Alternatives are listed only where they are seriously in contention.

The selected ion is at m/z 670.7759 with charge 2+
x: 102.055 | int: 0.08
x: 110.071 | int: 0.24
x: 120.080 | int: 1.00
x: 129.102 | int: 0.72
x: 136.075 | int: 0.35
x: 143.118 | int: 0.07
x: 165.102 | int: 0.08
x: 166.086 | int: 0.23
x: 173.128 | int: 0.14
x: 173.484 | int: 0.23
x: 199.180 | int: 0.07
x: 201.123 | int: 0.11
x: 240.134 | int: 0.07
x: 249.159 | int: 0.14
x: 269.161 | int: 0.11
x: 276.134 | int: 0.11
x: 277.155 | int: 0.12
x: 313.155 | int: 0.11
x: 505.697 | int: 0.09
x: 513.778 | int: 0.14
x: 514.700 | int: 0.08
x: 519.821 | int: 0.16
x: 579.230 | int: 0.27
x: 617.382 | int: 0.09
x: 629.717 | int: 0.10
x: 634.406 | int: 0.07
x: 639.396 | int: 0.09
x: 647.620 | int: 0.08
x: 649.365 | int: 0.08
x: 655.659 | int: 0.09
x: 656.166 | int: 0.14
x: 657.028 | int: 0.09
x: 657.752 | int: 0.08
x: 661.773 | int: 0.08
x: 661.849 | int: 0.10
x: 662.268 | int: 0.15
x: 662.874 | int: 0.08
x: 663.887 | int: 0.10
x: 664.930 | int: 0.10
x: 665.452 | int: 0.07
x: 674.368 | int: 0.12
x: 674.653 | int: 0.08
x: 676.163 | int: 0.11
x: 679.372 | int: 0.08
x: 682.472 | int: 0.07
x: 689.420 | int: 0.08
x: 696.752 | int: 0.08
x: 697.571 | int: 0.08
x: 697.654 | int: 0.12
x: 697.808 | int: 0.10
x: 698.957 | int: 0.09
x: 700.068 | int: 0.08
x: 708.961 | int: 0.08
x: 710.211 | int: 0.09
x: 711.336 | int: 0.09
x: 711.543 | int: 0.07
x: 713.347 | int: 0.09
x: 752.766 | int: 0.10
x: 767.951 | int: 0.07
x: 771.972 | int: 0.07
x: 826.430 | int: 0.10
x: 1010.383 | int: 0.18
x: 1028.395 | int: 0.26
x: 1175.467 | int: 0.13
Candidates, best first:
- FQYDDSGNTFF, strong, 90%
Mods: none
Molecular formula: C62H77N13O21
Intensity explained: 30%
Bond coverage: 3 of 10
Protein match: Translocation protein SEC63 homolog (SEC63, Q9UGP8)
Location: 6-16
Measured neutral mass: 1339.537 Da
Peak assignments:
x: 102.055 | int: 0.08 | ann: ?
x: 110.071 | int: 0.24 | ann: ?
x: 120.080 | int: 1.00 | ann: immonium F
x: 129.102 | int: 0.72 | ann: ?
x: 136.075 | int: 0.35 | ann: immonium Y
x: 143.118 | int: 0.07 | ann: ?
x: 165.102 | int: 0.08 | ann: ?
x: 166.086 | int: 0.23 | ann: y1
x: 173.128 | int: 0.14 | ann: ?
x: 173.484 | int: 0.23 | ann: ?
x: 199.180 | int: 0.07 | ann: ?
x: 201.123 | int: 0.11 | ann: ?
x: 240.134 | int: 0.07 | ann: ?
x: 249.159 | int: 0.14 | ann: ?
x: 269.161 | int: 0.11 | ann: ?
x: 276.134 | int: 0.11 | ann: b2
x: 277.155 | int: 0.12 | ann: ?
x: 313.155 | int: 0.11 | ann: y2
x: 505.697 | int: 0.09 | ann: ?
x: 513.778 | int: 0.14 | ann: ?
x: 514.700 | int: 0.08 | ann: ?
x: 519.821 | int: 0.16 | ann: ?
x: 579.230 | int: 0.27 | ann: ?
x: 617.382 | int: 0.09 | ann: ?
x: 629.717 | int: 0.10 | ann: ?
x: 634.406 | int: 0.07 | ann: ?
x: 639.396 | int: 0.09 | ann: ?
x: 647.620 | int: 0.08 | ann: ?
x: 649.365 | int: 0.08 | ann: ?
x: 655.659 | int: 0.09 | ann: ?
x: 656.166 | int: 0.14 | ann: ?
x: 657.028 | int: 0.09 | ann: ?
x: 657.752 | int: 0.08 | ann: ?
x: 661.773 | int: 0.08 | ann: precursor-H2O 2+
x: 661.849 | int: 0.10 | ann: ?
x: 662.268 | int: 0.15 | ann: precursor-NH3 2+
x: 662.874 | int: 0.08 | ann: ?
x: 663.887 | int: 0.10 | ann: ?
x: 664.930 | int: 0.10 | ann: ?
x: 665.452 | int: 0.07 | ann: ?
x: 674.368 | int: 0.12 | ann: ?
x: 674.653 | int: 0.08 | ann: ?
x: 676.163 | int: 0.11 | ann: ?
x: 679.372 | int: 0.08 | ann: ?
x: 682.472 | int: 0.07 | ann: ?
x: 689.420 | int: 0.08 | ann: ?
x: 696.752 | int: 0.08 | ann: ?
x: 697.571 | int: 0.08 | ann: ?
x: 697.654 | int: 0.12 | ann: ?
x: 697.808 | int: 0.10 | ann: ?
x: 698.957 | int: 0.09 | ann: ?
x: 700.068 | int: 0.08 | ann: ?
x: 708.961 | int: 0.08 | ann: ?
x: 710.211 | int: 0.09 | ann: ?
x: 711.336 | int: 0.09 | ann: ?
x: 711.543 | int: 0.07 | ann: ?
x: 713.347 | int: 0.09 | ann: ?
x: 752.766 | int: 0.10 | ann: ?
x: 767.951 | int: 0.07 | ann: ?
x: 771.972 | int: 0.07 | ann: ?
x: 826.430 | int: 0.10 | ann: ?
x: 1010.383 | int: 0.18 | ann: b9-H2O
x: 1028.395 | int: 0.26 | ann: b9
x: 1175.467 | int: 0.13 | ann: b10

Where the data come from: This one is from Homo sapiens. Conditions of this sample: run type: fraction series; strain: SK-N-MC expressing HLA-A*02:01; material: cells; health: Ewing sarcoma; treatment: interferon gamma; dose: 100 IU/mL; time: 24 h; extract: HLA class I peptides (bb7.2 immunoprecipitation); fraction: 9. The workflow contained no protease digestion step. Instrument and fragmentation method: Orbitrap Fusion, HCD.